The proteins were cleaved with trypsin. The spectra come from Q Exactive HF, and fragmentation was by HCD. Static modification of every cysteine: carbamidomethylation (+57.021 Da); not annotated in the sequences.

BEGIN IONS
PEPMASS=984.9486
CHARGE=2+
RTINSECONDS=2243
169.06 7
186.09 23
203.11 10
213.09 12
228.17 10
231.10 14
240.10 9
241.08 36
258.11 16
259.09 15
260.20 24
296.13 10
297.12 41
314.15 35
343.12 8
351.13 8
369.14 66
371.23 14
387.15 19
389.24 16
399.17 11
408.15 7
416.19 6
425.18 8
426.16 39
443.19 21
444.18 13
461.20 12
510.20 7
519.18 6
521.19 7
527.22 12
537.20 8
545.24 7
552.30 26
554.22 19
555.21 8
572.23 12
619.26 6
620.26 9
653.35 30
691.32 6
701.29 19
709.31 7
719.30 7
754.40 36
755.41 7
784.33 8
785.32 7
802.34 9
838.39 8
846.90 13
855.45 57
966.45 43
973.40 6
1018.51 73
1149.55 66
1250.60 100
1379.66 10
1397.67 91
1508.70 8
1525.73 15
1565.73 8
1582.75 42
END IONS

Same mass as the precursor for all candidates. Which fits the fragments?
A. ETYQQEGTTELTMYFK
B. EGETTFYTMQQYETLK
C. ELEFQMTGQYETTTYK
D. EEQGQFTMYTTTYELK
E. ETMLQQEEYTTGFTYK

D, EEQGQFTMYTTTYELK.

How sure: very strong
Peak annotations: 186.09 (int(QG)) | 231.10 (a2+) | 240.10 (int(EQ-H2O)) | 241.08 (b2-H2O+) | 258.11 (int(EQ)) | 259.09 (b2+) | 260.20 (y2+) | 314.15 (int(QGQ)) | 369.14 (b3-H2O+) | 371.23 (y3-H2O+) | 387.15 (b3+) | 389.24 (y3+) | 426.16 (b4-H2O+) | 443.19 (int(EQGQ)) | 552.30 (y4+) | 554.22 (b5-H2O+) | 572.23 (b5+) | 653.35 (y5+) | 701.29 (b6-H2O+) | 719.30 (b6+) | 754.40 (y6+) | 802.34 (b7-H2O+) | 846.90 (y14-H2O++) | 855.45 (y7+) | 1018.51 (y8+) | 1149.55 (y9+) | 1250.60 (y10+) | 1379.66 (y11-H2O+) | 1397.67 (y11+) | 1508.70 (y12-NH3+) | 1525.73 (y12+) | 1565.73 (y13-NH3+) | 1582.75 (y13+)